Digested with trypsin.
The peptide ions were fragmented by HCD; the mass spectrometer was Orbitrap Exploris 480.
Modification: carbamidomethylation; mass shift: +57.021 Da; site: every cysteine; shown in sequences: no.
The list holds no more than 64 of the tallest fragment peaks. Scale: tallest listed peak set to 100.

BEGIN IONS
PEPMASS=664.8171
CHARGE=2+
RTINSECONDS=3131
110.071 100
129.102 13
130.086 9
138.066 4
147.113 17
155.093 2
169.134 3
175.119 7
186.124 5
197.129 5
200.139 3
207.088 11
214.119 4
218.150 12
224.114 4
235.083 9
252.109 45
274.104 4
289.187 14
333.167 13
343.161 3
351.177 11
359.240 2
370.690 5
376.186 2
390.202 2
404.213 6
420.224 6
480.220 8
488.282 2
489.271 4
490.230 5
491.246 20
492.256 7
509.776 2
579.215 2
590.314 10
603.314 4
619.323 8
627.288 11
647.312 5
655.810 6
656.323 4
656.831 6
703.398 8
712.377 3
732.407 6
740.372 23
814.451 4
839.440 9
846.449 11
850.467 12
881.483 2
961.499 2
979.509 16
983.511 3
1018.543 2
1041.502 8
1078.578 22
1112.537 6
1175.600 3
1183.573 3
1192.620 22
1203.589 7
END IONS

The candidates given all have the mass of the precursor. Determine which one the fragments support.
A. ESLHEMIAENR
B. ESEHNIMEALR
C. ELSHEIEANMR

Answer: B (ESEHNIMEALR). Matched b and y ions by option: 2 for A, 8 for B and 2 for C.

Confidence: almost certain
Assigned peaks: y1 +R 175.119, y3 +AL 359.240, y4 +E 488.282, y5 +M 619.323, y6 +I 732.407, y7 +N 846.449, y8 +H 983.511, y8²⁺ 492.256, b5-H2O 579.215, parent-H2O²⁺ 655.810, imm. H 110.071
Looks chimeric with: HNVEFLVSDAAK (2+, m/z 665.34): y1 147.113, y2 218.150, b2 252.109, y3 289.187, b3 351.177, y4 404.213, b4 480.220, y5 491.246, y6 590.314, b5 627.288, y7 703.398, b6 740.372, b7 839.440, y8 850.467, y9 979.509, b9 1041.502, y10 1078.578, b10 1112.537, b11 1183.573, y11 1192.620